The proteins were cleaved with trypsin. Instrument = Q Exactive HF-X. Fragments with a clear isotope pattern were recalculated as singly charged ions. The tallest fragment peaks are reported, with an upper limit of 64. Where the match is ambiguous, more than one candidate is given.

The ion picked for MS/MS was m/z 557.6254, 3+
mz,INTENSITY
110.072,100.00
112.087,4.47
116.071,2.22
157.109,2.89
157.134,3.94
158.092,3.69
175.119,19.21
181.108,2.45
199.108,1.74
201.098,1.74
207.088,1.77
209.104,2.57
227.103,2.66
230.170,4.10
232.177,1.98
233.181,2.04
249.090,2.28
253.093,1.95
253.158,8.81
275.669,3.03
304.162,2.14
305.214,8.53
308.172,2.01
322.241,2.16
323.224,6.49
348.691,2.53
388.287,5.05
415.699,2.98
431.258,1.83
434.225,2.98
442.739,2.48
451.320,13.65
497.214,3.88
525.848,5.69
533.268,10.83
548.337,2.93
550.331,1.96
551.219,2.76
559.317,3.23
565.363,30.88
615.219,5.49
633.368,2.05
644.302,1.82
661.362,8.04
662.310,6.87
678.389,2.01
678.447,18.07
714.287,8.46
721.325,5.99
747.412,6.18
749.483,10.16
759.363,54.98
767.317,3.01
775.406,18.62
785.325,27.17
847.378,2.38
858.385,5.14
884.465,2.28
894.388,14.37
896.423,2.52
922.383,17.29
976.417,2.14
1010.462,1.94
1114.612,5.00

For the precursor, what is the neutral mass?
Taking the proton mass 1.00728 off the m/z and then multiplying by 3 gives 1669.854 Da.

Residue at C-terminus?
Residue: lysine (K).

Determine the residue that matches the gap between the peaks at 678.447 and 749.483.
They sit 71.036 apart, and that matches alanine (A) (residue mass 71.037).

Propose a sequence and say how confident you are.
M[Oxidation]TNHDVAHAINK[TMTpro] (98%)

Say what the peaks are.
y1 +K[TMTpro] at 451.32; y2 +N at 565.36; y3 +I at 678.45; y4 +A at 749.48; b2 +M[Oxidation]T at 249.09; b5 +NHD at 615.22; b6 +V at 714.29; b7 +A at 785.33; b8 +H at 922.38; b9^2+ +A at 497.21; y2-NH3 at 548.34; b5-CH4SO at 551.22; b7-CH4SO at 721.33; b7-H2O at 767.32; b8-CH4SO at 858.39; a8 at 894.39; int AH-CO at 181.11; int AH at 209.10; int HD at 253.09; int VAH at 308.17; imm H at 110.07; whole tag at 305.21

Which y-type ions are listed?
y1, y2, y3 and y4.